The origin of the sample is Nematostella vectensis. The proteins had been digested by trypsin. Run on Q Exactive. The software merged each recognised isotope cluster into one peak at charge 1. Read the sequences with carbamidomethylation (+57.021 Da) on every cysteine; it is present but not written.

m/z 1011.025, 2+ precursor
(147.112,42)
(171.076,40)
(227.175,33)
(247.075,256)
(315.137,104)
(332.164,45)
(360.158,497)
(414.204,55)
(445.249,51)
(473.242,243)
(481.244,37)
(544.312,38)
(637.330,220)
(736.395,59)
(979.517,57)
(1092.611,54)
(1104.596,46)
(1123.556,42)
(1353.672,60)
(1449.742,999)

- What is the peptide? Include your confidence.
  - N(deam)MIIVPEMIGSVVGVYNGK [98%]

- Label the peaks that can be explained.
  147.11 y1; 227.18 int II; 247.08 b2; 332.16 a3; 360.16 b3; 445.25 a4; 473.24 b4; 481.24 y4; 637.33 y6; 736.40 y7; 979.52 y10; 1092.61 y11; 1449.74 y14

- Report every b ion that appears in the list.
  b2, b3 and b4.

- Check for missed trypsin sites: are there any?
  None.

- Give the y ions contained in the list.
  y1, y4, y6, y7, y10, y11 and y14.